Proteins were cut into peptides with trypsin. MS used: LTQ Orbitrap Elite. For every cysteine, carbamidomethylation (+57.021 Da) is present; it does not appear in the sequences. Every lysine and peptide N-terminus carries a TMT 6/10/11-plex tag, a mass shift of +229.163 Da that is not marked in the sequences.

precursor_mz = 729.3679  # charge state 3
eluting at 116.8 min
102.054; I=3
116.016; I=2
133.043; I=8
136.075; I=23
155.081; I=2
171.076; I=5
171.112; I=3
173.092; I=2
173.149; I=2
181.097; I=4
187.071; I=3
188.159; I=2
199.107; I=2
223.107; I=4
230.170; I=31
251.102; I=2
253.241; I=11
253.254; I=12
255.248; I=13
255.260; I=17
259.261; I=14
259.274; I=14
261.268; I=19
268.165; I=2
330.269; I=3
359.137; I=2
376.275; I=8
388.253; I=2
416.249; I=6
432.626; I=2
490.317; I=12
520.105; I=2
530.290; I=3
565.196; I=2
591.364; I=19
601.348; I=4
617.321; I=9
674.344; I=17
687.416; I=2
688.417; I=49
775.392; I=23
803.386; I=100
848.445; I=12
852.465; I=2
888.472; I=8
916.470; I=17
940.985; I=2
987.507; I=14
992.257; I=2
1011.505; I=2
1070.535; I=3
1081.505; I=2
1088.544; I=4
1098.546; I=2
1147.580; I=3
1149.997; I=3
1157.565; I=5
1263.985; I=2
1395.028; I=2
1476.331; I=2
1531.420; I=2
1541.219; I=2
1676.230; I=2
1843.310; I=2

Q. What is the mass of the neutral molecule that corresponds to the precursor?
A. 2185.082 Da, from (m/z − 1.00728) × 3.

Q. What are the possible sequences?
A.
  WGGSGEIATSYCPTNK (very high, 99%)

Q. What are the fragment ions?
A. 376.28 -> y1, 490.32 -> y2, 591.36 -> y3, 688.42 -> y4, 848.45 -> y5, 1011.51 -> y6, 1098.55 -> y7, 416.25 -> b1, 530.29 -> b3, 617.32 -> b4, 674.34 -> b5, 803.39 -> b6, 916.47 -> b7, 987.51 -> b8, 1088.54 -> b9, 1081.51 -> y7-NH3, 1070.54 -> b9-H2O, 1157.57 -> b10-H2O, 388.25 -> a1, 775.39 -> a6, 888.47 -> a7, 155.08 -> AT-H2O internal, 171.11 -> PT-CO internal, 173.09 -> AT internal, 181.10 -> PT-H2O internal, 187.07 -> GE internal, 199.11 -> PT internal, 223.11 -> SY-CO internal, 251.10 -> SY internal, 359.14 -> CPT internal, 102.05 -> imm(E), 133.04 -> imm(C(cam)), 136.08 -> imm(Y), 230.17 -> intact tag

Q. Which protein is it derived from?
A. aldehyde dehydrogenase (NAD(+)) (MGAL_10B063889, A0A8B6H615), residues 87 to 102.

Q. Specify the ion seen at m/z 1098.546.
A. For m/z 1098.546, the assignment is y7: the last 7 residues (SYCPTNK), charge 1+.

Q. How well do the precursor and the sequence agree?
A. The mass error is -2.8 ppm, as the calculated m/z is 729.3699.